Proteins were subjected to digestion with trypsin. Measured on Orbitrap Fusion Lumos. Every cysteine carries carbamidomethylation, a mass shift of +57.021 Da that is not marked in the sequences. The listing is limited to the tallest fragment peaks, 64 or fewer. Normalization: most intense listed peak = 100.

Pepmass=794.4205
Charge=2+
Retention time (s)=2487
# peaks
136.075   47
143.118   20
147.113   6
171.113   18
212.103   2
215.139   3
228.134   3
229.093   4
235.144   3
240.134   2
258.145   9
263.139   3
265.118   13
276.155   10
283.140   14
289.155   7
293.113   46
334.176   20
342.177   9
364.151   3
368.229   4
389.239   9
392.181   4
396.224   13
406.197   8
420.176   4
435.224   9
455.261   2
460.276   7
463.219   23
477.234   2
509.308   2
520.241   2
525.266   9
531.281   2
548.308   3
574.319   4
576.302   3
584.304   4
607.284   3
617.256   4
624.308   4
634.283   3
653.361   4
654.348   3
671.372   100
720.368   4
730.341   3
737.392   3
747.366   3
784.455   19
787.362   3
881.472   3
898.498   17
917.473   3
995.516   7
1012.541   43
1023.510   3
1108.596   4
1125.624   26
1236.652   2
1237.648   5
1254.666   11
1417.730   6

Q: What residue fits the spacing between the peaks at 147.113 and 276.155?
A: Delta = 129.042; match: glutamate (E) (residue mass 129.043).

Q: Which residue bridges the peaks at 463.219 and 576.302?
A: The observed gap, 113.083, agrees with the residue mass of leucine or isoleucine (L/I), 113.084.

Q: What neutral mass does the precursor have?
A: 1586.826 Da, obtained as 2 × (m/z − 1.00728).

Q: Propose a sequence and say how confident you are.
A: AVYEINNLPNAIEK (confidence 0.99)

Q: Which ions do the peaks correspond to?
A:
y1	147.113
y2	276.155
y3	389.239
y4	460.276
y5	574.319
y6	671.372
y7	784.455
y8	898.498
y9	1012.541
y10	1125.624
y11	1254.666
y12	1417.730
b2	171.113
b3	334.176
b4	463.219
b5	576.302
b8	917.473
y2-H2O	258.145
y6-H2O	653.361
y6-NH3	654.348
y8-NH3	881.472
y9-NH3	995.516
y10-NH3	1108.596
y11-H2O	1236.652
y11-NH3	1237.648
b7-NH3	787.362
a2	143.118
a4	435.224
a5	548.308
int. PN	212.103
int. IN	228.134
int. NN	229.093
int. VY-CO	235.144
int. VY	263.139
int. YE-CO	265.118
int. PNA	283.140
int. YE	293.113
int. INN	342.177
int. VYE	392.181
int. LPNA	396.224
int. YEI	406.197
int. INNL	455.261
int. YEIN	520.241
int. PNAIE	525.266
imm(Y)	136.075

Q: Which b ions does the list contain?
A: b2, b3, b4, b5 and b8.

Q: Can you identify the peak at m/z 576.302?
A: The signal at m/z 576.302 is annotated b5: the first 5 residues (AVYEI), charge 1+.

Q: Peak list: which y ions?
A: y1, y2, y3, y4, y5, y6, y7, y8, y9, y10, y11 and y12.